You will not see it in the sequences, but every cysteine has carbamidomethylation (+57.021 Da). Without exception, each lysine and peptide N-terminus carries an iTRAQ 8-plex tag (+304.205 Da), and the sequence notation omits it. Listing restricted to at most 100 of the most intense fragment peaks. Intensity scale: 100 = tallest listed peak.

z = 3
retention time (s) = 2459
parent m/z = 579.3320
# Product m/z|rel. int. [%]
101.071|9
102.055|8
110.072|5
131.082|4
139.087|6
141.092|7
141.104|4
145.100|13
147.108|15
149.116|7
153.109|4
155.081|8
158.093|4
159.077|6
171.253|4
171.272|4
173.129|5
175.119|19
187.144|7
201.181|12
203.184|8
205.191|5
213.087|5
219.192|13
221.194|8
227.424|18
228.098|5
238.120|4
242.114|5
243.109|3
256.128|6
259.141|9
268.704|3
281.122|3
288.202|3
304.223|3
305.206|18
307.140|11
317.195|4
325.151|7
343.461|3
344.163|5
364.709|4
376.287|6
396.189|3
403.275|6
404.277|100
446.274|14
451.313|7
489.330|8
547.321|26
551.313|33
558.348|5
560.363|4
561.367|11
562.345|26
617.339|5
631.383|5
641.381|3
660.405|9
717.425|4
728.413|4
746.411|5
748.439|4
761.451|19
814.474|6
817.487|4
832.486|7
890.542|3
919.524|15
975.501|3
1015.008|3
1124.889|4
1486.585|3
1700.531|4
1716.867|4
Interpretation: VPGTSASATLTGLTR (0.99)
Mods: only the fixed ones | Elemental formula: C67[13C]7H130N21[15N]O25 | Calculated monoisotopic mass: 1734.9783 Da | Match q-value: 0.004 | Protein's organism: Capra hircus | Observed mass: 1734.974 Da
Fragment ions:
  158.093 y1-NH3
  175.119 y1
  238.120 int PGT-H2O
  256.128 int PGT
  259.141 y2-NH3
  376.287 a1
  404.277 b1
  446.274 y4
  547.321 y5
  558.348 b3
  641.381 b4-H2O
  660.405 y6
  728.413 b5-H2O
  761.451 y7
  814.474 y8-H2O
  817.487 b6
  832.486 y8
  919.524 y9

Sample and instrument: Origin (species): Capra hircus. Sample details: strain: Anhui white goat; material: ovary; itraq mix: prepubertal and pubertal ovaries. Digestion enzyme: trypsin. Mass spectrometer: Q Exactive HF.